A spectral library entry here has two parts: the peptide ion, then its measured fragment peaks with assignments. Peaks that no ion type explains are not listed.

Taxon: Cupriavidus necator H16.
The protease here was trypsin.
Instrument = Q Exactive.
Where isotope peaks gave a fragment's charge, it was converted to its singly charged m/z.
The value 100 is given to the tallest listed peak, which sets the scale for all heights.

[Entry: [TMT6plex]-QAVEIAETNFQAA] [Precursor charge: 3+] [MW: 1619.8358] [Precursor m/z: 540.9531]
Product m/z    Abund          ion
101.072        10             immonium Q
102.056        20             immonium E
120.082        54             immonium F
161.093        14             y2
230.172        61             cleaved tag
358.231        17             b1
429.268        37             b2
500.343        11             a3
528.337        32             b3
629.384        8              a4
657.380        100            b4
770.466        25             b5
841.503        16             b6
//
Posterior probability: 0.99

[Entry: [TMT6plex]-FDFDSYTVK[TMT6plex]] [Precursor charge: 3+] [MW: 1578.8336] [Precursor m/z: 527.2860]
Product m/z    Abund          ion
120.082        58             immonium F
136.076        91             immonium Y
230.171        66             cleaved tag
376.277        100            y1
377.241        8              b1
475.345        32             y2
492.267        29             b2
576.394        31             y3
639.333        13             b3
754.362        43             b4
813.400        9              a5
823.384        15             b5-H2O
841.394        26             b5
//
Posterior probability: 0.99

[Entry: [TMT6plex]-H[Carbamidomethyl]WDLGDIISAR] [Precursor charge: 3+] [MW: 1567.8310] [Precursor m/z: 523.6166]
Product m/z    Abund          ion
110.072        27             immonium H
159.093        9              immonium W
175.120        25             y1
212.630        84             b1^2+
230.171        51             cleaved tag
446.274        20             y4
559.358        20             y5
714.380        26             y7-NH3
725.360        100            b3
731.405        18             y7
1010.494       22             b6
//
Posterior probability: 0.90